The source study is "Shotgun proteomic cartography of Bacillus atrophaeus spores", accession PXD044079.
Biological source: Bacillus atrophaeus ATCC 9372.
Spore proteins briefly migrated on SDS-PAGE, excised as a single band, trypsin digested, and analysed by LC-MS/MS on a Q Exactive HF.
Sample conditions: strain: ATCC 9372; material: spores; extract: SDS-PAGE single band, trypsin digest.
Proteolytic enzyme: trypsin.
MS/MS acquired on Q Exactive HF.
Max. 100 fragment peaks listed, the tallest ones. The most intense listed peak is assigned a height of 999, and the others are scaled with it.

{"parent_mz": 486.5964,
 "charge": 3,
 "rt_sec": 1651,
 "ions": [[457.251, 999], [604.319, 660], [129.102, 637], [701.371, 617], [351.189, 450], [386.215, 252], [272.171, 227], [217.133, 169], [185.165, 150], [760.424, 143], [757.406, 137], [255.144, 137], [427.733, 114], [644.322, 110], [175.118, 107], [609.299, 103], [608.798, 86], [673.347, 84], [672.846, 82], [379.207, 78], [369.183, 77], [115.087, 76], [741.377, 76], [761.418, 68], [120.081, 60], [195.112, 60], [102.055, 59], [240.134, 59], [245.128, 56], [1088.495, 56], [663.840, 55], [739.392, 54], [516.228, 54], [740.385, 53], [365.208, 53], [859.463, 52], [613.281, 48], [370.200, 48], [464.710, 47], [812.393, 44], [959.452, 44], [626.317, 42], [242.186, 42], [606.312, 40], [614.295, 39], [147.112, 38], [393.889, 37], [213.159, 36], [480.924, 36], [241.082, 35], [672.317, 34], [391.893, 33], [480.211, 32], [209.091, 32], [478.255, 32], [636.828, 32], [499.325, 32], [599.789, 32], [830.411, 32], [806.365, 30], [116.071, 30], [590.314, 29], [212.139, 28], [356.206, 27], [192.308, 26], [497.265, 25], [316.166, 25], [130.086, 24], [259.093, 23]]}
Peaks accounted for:
E immonium 102.06
F immonium 120.08
y1 175.12
PF-CO internal 217.13
EE-H2O internal 241.08
b2 242.19
PF internal 245.13
y2-NH3 255.14
EE internal 259.09
y2 272.17
PFA internal 316.17
y6²⁺ 351.19
y3-NH3 369.18
b6-H2O²⁺ 370.20
b6²⁺ 379.21
y3 386.22
b7²⁺ 427.73
y4 457.25
precursor-NH3³⁺ 480.92
b4 499.33
KEEE internal 516.23
y10-H2O²⁺ 599.79
y5 604.32
y10²⁺ 608.80
y10²⁺ iso1 609.30
y11-H2O²⁺ 663.84
y11²⁺ 672.85
y11²⁺ iso1 673.35
y6 701.37
b6-H2O 739.39
b6-NH3 740.39
b6 757.41
y7 830.41
y8 959.45
y9 1088.50
First choice: LKKEEEPFANPR
Estimated confidence: 99%
Runners-up: -
Modified residues: none | Chemical formula: C65H104N18O20 | Precursor mass error: -0.0 ppm | Share of listed intensity explained: 70% | Source protein: DNA ligase (ligA, A0ABN3Z7M8) | Position in protein: 186-197 | Taxon: Bacillus atrophaeus | Observed mass: 1456.767 Da | Residues whose order the peaks leave open: none